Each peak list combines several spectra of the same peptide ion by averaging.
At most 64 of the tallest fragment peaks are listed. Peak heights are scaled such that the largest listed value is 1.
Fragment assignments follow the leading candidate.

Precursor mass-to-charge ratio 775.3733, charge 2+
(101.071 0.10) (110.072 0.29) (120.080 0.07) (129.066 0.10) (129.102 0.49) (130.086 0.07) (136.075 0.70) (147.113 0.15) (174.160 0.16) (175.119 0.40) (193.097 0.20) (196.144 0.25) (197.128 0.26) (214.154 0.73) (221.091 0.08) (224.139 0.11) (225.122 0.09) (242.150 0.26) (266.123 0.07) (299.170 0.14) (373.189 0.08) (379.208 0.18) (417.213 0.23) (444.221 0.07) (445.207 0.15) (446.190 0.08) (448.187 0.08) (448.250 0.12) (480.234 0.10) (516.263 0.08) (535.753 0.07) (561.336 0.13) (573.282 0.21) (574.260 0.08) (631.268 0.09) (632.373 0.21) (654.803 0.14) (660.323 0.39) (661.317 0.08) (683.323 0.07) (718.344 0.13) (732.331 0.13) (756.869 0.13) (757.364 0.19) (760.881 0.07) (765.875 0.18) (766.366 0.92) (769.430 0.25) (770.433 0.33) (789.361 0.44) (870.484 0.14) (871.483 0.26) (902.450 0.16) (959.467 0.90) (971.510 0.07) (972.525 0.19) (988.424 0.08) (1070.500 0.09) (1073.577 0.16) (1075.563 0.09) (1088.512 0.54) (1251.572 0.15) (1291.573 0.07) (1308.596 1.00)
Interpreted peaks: 101.071 = a1 | 110.072 = imm H | 120.080 = imm F | 136.075 = imm Y | 175.119 = y1 | 193.097 = int GY-CO | 214.154 = a2 | 221.091 = int GY | 224.139 = b2-H2O | 225.122 = b2-NH3 | 242.150 = b2 | 299.170 = b3 | 379.208 = y3 | 444.221 = b4-H2O | 445.207 = b4-NH3 | 480.234 = y9++ | 516.263 = y4 | 535.753 = y10-H2O++ | 573.282 = y5 | 631.268 = b6-NH3 | 654.803 = y12++ | 660.323 = y6 | 661.317 = y6 13C | 766.366 = prec-H2O++ | 789.361 = y7 | 902.450 = y8 | 959.467 = y9 | 1070.500 = y10-H2O | 1088.512 = y10 | 1251.572 = y11 | 1291.573 = y12-NH3 | 1308.596 = y12
Candidate: QIGYEGLESGHGFR
Probability: 0.99
Modifications: none | Molecular formula: C68H100N20O22 | Calculated monoisotopic mass: 1548.7321 Da | Backbone bonds with an ion: 11 of 13

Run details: The specimen is from Escherichia coli. Tandem mass spectra were obtained by HCD.